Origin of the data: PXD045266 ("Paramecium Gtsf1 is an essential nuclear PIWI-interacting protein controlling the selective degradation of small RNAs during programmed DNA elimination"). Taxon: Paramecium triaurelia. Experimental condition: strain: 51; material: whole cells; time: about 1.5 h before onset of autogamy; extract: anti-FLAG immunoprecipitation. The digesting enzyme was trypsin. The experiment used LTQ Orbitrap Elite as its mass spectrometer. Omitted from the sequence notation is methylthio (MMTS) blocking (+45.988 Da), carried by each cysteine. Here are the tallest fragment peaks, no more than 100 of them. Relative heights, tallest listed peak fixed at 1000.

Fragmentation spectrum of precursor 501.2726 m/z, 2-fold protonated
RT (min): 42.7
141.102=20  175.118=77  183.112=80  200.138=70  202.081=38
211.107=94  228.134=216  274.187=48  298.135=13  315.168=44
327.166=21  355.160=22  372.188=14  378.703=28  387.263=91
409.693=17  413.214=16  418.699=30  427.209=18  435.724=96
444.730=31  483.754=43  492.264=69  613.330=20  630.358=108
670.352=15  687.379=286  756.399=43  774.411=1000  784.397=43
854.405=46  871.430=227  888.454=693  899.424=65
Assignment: LNSGQDLVR (0.35); else INSGQDLVR (0.30); else INSGQDIVR (0.30)
Matched peaks, taking the likeliest candidate: 175.118 [y1] | 274.187 [y2] | 630.358 [y5] | 687.379 [y6] | 774.411 [y7] | 888.454 [y8] | 444.730 [y8^2] | 228.134 [b2] | 315.168 [b3] | 372.188 [b4] | 613.330 [y5-NH3] | 670.352 [y6-NH3] | 756.399 [y7-H2O] | 378.703 [y7-H2O^2] | 871.430 [y8-NH3] | 435.724 [y8-H2O^2] | 211.107 [b2-NH3] | 355.160 [b4-NH3] | 200.138 [a2] | 492.264 [p-H2O^2] | 202.081 [int(NS)]